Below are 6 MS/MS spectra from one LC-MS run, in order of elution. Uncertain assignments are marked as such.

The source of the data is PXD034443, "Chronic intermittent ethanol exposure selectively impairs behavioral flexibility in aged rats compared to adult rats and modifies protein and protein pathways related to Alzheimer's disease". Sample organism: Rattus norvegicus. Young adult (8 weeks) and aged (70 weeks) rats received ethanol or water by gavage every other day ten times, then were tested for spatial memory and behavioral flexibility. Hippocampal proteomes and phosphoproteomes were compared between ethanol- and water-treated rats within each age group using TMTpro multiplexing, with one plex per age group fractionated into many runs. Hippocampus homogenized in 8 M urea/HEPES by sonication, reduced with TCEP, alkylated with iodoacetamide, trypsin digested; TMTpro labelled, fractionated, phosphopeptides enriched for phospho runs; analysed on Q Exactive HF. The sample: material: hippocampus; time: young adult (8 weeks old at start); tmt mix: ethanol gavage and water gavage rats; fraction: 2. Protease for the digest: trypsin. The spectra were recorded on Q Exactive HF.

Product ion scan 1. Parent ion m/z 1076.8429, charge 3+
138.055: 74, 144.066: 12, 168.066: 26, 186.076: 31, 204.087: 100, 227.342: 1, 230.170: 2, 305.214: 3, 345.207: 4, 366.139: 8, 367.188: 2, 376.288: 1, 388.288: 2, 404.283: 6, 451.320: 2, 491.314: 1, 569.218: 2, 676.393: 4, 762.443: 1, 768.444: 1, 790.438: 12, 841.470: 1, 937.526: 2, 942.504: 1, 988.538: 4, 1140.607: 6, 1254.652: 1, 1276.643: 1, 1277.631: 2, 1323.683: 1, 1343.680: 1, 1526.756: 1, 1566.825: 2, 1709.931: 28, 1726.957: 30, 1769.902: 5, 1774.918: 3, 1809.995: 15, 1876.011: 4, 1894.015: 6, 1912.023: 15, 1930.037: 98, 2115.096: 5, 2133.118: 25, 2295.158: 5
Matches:
  (+304.21)-VSGQNPTSSN(+1501.56)K(+304.21), probability 90%
Identified fragments: 451.320 -> y1 +K(+304.21), 937.526 -> y6, 1323.683 -> y10, 404.283 -> b1 +(+304.21)-V, 491.314 -> b2 +S, 676.393 -> b4 +GQ, 790.438 -> b5 +N, 988.538 -> b7 +PT, 1276.643 -> b10 +SSN, 376.288 -> a1, 762.443 -> a5, 138.055 -> HexNAc fragment, 144.066 -> HexNAc fragment, 168.066 -> HexNAc-2H2O, 186.076 -> HexNAc-H2O, 204.087 -> HexNAc, 366.139 -> HexHexNAc, 1726.957 -> Y0, 1930.037 -> Y1, 2133.118 -> Y2, 2295.158 -> Y3, 305.214 -> whole tag

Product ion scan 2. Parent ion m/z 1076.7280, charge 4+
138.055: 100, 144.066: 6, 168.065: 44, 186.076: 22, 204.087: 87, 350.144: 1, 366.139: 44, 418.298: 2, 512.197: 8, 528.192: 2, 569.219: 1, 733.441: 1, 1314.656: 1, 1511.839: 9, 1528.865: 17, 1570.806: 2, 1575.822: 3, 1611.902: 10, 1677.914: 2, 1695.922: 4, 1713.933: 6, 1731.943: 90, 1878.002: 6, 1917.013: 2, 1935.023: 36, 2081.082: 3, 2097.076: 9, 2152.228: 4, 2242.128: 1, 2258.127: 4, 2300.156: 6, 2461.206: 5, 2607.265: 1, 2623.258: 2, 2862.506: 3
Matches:
  (+304.21)-LSVEC(+57.02)ANK(+304.21) carrying about 2774 Da of N-glycan of unsettled composition, taking the precursor as the M+1 isotope peak, probability 90%
Identified fragments: 418.298 -> b1 +(+304.21)-L, 733.441 -> b4 +SVE, 138.055 -> HexNAc fragment, 144.066 -> HexNAc fragment, 168.065 -> HexNAc-2H2O, 186.076 -> HexNAc-H2O, 204.087 -> HexNAc, 366.139 -> HexHexNAc, 512.197 -> HexHexNAcFuc, 528.192 -> Hex2HexNAc, 1528.865 -> Y0, 1731.943 -> Y1, 1878.002 -> Y1+Fuc, 1935.023 -> Y2, 2081.082 -> Y2+Fuc, 2097.076 -> Y3

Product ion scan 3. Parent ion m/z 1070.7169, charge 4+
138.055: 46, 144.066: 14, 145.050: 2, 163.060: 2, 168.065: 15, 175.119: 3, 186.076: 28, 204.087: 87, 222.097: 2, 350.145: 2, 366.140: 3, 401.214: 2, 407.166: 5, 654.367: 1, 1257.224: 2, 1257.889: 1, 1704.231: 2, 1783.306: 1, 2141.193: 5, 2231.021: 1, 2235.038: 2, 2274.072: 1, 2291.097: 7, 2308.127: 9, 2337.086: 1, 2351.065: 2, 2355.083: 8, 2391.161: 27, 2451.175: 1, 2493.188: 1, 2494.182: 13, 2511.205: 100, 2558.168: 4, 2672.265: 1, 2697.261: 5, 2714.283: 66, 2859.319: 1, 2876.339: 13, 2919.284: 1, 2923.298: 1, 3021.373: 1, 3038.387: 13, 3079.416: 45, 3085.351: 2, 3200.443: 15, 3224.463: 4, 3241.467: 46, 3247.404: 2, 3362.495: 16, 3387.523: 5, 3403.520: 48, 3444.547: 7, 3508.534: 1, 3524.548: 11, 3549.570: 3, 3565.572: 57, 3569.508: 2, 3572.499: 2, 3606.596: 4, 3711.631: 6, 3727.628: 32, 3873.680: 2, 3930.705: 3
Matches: no confident match

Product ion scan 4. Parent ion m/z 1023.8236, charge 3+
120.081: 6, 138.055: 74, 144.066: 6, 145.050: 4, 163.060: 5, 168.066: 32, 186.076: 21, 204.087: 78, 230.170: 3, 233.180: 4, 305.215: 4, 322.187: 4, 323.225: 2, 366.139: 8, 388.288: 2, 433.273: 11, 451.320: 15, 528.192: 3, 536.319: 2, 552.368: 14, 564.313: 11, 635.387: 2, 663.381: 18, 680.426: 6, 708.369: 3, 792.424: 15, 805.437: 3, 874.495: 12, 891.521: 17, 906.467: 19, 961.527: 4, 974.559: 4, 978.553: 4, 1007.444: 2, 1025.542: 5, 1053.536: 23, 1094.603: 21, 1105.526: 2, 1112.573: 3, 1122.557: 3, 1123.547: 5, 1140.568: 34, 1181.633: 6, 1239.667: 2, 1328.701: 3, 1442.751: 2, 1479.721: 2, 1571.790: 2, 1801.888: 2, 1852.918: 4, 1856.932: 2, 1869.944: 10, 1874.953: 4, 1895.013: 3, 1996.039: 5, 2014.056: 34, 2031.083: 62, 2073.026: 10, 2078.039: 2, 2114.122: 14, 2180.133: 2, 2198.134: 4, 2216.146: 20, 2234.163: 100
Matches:
  (+304.21)-QMVENFSPNQTK(+304.21) with an N-glycan of about 1038 Da, composition not settled, probability 90%
Identified fragments: 451.320 -> y1 +K(+304.21), 552.368 -> y2 +T, 680.426 -> y3 +Q, 891.521 -> y5 +PN, 978.553 -> y6 +S, 1239.667 -> y8 +NF, 433.273 -> b1 +(+304.21)-Q, 564.313 -> b2 +M, 663.381 -> b3 +V, 792.424 -> b4 +E, 906.467 -> b5 +N, 1053.536 -> b6 +F, 1140.568 -> b7 +S, 1479.721 -> b10 +PNQ, 874.495 -> y5-NH3, 961.527 -> y6-NH3, 1122.557 -> b7-H2O, 1123.547 -> b7-NH3, 536.319 -> a2, 635.387 -> a3, 1025.542 -> a6, 1112.573 -> a7, 138.055 -> HexNAc fragment, 144.066 -> HexNAc fragment, 168.066 -> HexNAc-2H2O, 186.076 -> HexNAc-H2O, 204.087 -> HexNAc, 366.139 -> HexHexNAc, 528.192 -> Hex2HexNAc, 2031.083 -> Y0, 2234.163 -> Y1, 120.081 -> imm(F), 305.215 -> whole tag

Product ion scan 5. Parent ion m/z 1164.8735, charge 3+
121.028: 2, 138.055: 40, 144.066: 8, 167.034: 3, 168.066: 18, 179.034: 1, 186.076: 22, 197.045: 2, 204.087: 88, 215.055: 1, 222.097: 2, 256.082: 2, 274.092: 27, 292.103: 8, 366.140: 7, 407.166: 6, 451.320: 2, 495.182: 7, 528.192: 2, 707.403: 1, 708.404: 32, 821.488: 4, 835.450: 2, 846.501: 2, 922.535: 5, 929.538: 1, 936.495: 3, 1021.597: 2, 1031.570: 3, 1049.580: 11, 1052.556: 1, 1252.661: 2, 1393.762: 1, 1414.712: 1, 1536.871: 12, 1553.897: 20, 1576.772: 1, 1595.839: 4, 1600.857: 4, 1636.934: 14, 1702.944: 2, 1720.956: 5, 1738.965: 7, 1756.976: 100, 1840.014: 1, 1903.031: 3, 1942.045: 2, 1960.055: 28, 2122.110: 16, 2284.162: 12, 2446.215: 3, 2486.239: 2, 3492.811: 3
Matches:
  (+304.21)-GGN(+1938.71)VTLPC(+57.02)K(+304.21), probability 90%
Identified fragments: 451.320 -> y1 +K(+304.21), 708.404 -> y3 +PC(+57.02), 821.488 -> y4 +L, 922.535 -> y5 +T, 1021.597 -> y6 +V, 846.501 -> b6, 138.055 -> HexNAc fragment, 144.066 -> HexNAc fragment, 168.066 -> HexNAc-2H2O, 186.076 -> HexNAc-H2O, 204.087 -> HexNAc, 274.092 -> NeuAc-H2O, 292.103 -> NeuAc, 366.140 -> HexHexNAc, 528.192 -> Hex2HexNAc, 1553.897 -> Y0, 1756.976 -> Y1, 1903.031 -> Y1+Fuc, 1960.055 -> Y2, 2122.110 -> Y3, 2284.162 -> Y4, 2446.215 -> Y5

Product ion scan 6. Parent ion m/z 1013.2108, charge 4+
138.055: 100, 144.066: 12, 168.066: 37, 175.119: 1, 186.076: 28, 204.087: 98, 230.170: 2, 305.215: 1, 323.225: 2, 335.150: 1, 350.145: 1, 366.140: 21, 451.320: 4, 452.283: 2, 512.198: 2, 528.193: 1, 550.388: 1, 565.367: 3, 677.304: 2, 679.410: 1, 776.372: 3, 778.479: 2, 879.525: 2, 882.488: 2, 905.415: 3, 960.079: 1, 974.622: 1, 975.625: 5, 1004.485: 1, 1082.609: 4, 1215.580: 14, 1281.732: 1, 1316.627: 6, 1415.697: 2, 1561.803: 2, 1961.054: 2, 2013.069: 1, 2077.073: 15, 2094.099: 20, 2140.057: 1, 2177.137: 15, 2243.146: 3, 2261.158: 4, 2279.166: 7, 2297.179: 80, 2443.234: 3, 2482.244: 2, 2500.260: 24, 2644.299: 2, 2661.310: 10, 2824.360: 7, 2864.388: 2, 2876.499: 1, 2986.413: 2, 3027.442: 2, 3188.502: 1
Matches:
  (+304.21)-FLNVTPNVEVNVEC(+57.02)R with an N-glycan of about 1956 Da, composition not settled, probability 90%
Identified fragments: 175.119 -> y1 +R, 335.150 -> y2 +C(+57.02), 677.304 -> y5 +NVE, 776.372 -> y6 +V, 905.415 -> y7 +E, 1004.485 -> y8 +V, 1215.580 -> y10 +PN, 1316.627 -> y11 +T, 1415.697 -> y12 +V, 452.283 -> b1 +(+304.21)-F, 565.367 -> b2 +L, 679.410 -> b3 +N, 778.479 -> b4 +V, 879.525 -> b5 +T, 138.055 -> HexNAc fragment, 144.066 -> HexNAc fragment, 168.066 -> HexNAc-2H2O, 186.076 -> HexNAc-H2O, 204.087 -> HexNAc, 366.140 -> HexHexNAc, 512.198 -> HexHexNAcFuc, 528.193 -> Hex2HexNAc, 2094.099 -> Y0, 2297.179 -> Y1, 2443.234 -> Y1+Fuc, 2500.260 -> Y2, 2824.360 -> Y4, 2986.413 -> Y5, 305.215 -> whole tag